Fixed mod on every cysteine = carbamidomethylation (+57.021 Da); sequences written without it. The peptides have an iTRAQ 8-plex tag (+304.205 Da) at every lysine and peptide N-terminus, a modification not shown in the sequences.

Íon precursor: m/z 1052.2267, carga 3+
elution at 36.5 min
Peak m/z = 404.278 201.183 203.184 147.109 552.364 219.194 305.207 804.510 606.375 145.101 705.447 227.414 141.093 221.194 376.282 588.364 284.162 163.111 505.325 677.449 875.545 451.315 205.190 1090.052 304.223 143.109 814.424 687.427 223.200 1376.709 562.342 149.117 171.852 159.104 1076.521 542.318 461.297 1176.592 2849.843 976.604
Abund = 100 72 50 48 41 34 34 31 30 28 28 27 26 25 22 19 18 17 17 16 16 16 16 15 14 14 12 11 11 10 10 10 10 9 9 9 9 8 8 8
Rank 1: VTTVVATPGQGPDRPQEVSYTDTK
Match probability: 90%
Lower-ranked matches: n/a
Error: -5.8 ppm; Explained intensity: 42%; Bond coverage: 10 of 23
Peak annotations: 376.282 -> a_1+, 404.278 -> b_1+, 451.315 -> y_1+, 505.325 -> b_2+, 552.364 -> y_2+, 588.364 -> b_3-H2O+, 606.375 -> b_3+, 677.449 -> a_4+, 687.427 -> b_4-H2O+, 705.447 -> b_4+, 804.510 -> b_5+, 814.424 -> y_11++, 875.545 -> b_6+, 976.604 -> b_7+, 1090.052 -> y_17++

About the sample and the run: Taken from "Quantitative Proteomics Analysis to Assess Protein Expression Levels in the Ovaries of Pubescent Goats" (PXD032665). Biological source: Capra hircus. Conditions of this sample: strain: Anhui white goat; material: ovary; itraq mix: prepubertal and pubertal ovaries. Digested with trypsin. Spectra were acquired on Q Exactive HF.